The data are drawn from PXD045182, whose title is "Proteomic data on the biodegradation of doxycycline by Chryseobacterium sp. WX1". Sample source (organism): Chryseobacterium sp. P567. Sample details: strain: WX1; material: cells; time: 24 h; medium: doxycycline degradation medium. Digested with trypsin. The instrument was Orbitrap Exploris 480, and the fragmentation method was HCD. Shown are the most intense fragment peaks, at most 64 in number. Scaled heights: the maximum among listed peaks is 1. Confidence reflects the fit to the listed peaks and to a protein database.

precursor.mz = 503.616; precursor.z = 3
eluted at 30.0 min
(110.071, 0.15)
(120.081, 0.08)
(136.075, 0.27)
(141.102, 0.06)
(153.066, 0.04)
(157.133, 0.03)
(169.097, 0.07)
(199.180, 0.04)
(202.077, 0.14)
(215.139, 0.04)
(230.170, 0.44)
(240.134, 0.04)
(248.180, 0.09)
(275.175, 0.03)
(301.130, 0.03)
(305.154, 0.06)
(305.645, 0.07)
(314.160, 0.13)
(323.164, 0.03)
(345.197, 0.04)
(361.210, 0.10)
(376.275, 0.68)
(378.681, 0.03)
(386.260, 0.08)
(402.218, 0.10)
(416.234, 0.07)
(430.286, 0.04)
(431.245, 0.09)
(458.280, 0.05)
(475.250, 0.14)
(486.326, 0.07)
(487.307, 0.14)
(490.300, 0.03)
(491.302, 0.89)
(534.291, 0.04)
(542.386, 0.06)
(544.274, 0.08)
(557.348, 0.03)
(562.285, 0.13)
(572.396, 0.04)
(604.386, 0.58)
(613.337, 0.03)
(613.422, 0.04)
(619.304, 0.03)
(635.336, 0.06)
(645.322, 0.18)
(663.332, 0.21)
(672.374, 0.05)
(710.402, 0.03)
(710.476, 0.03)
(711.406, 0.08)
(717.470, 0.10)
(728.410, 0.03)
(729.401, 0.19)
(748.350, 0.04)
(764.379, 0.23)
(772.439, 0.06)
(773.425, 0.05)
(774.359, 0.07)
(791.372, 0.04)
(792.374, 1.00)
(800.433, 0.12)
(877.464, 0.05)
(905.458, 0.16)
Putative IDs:
* [TMT6plex]-MNSTEILDK[TMT6plex] (99%)
Monoisotopic mass: 1507.8322 Da; Bonds covered: 8 of 8; From protein: Taurine catabolism dioxygenase TauD (EU348_10555, A0A411DMK7); Precursor neutral mass: 1507.826 Da; Residues the ladder does not order: none
Interpreted peaks: 230.17 -> tag ion; 361.21 -> b1; 376.28 -> y1; 475.25 -> b2; 491.30 -> y2; 534.29 -> a3; 544.27 -> b3-H2O; 562.29 -> b3; 604.39 -> y3; 635.34 -> a4; 645.32 -> b4-H2O; 663.33 -> b4; 717.47 -> y4; 764.38 -> a5; 774.36 -> b5-H2O; 792.37 -> b5; 877.46 -> a6; 905.46 -> b6